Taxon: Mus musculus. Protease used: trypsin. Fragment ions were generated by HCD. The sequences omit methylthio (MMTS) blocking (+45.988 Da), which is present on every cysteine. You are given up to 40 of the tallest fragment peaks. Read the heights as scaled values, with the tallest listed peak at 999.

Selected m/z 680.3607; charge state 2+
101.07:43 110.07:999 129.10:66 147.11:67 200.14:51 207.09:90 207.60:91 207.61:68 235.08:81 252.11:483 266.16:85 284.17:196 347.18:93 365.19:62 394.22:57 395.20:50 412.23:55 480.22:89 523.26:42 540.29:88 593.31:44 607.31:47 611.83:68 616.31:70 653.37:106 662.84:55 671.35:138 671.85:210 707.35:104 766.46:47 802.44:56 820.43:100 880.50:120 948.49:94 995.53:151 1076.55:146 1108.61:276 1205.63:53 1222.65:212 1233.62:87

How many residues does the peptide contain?
The peptide is 11 residues long.

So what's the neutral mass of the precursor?
First m/z − 1.00728, then × 2: 1358.707 Da.

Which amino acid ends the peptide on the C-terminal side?
Lysine (K).

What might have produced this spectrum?
  HNLDNLLQQHK | confident, 99%

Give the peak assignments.
y1+ 147.11, y2+ 284.17, y3+ 412.23, y4+ 540.29, y5+ 653.37, y6+ 766.46, y7+ 880.50, y8+ 995.53, y9+ 1108.61, y10+ 1222.65, y10++ 611.83, b2+ 252.11, b3+ 365.19, b4+ 480.22, b6+ 707.35, b7+ 820.43, b8+ 948.49, b9+ 1076.55, b10++ 607.31, y1-H2O+ 129.10, y2-H2O+ 266.16, y3-H2O+ 394.22, y3-NH3+ 395.20, y4-NH3+ 523.26, y10-NH3+ 1205.63, b2-NH3+ 235.08, b3-H2O+ 347.18, p-H2O++ 671.35, p-NH3++ 671.85, imm(Q) 101.07, imm(H) 110.07